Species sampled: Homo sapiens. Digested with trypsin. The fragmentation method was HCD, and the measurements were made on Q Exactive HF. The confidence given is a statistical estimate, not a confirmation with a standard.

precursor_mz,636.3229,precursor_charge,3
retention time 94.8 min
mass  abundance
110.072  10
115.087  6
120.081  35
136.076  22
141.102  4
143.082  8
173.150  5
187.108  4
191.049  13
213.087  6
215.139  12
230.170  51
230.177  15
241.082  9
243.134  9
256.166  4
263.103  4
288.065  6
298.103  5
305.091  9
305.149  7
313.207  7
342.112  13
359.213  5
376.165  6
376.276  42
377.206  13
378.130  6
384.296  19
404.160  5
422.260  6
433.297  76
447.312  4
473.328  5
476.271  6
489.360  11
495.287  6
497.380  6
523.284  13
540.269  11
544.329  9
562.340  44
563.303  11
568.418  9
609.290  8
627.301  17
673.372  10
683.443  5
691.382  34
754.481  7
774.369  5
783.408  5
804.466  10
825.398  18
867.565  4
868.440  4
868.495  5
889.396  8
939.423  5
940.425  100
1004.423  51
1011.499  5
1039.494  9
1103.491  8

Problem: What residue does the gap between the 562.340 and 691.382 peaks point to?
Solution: Gap: 129.042 | Match: glutamate (E) | Residue mass: 129.043

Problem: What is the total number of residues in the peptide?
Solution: Number of residues: 12.

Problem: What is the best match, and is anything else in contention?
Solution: [TMT6plex]-M[Oxidation]YSFDDVLEEGK[TMT6plex]
Assignment confidence: secure, 99%

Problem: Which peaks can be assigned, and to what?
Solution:
* 376.28 = y_1
* 433.30 = y_2
* 562.34 = y_3
* 691.38 = y_4
* 804.47 = y_5
* 377.21 = b_1
* 540.27 = b_2
* 627.30 = b_3
* 774.37 = b_4
* 889.40 = b_5
* 1004.42 = b_6
* 1103.49 = b_7
* 544.33 = y_3-H2O
* 673.37 = y_4-H2O
* 476.27 = b_2-CH4SO
* 563.30 = b_3-CH4SO
* 609.29 = b_3-H2O
* 825.40 = b_5-CH4SO
* 940.43 = b_6-CH4SO
* 1039.49 = b_7-CH4SO
* 215.14 = int. LE-CO
* 243.13 = int. LE
* 263.10 = int. FD
* 378.13 = int. FDD
* 120.08 = imm. F
* 136.08 = imm. Y
* 230.17 = whole tag

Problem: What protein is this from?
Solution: LIM domain only protein 7 (LMO7, Q8WWI1), residues 803 to 814.

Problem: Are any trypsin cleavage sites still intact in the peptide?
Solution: No, none.

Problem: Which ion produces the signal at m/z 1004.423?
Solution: m/z: 1004.423 | Ion: b_6 | Description: the first 6 residues (MYSFDD), charge 1+

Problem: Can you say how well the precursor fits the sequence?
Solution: Against the calculated m/z of 636.3218, the error is +1.7 ppm.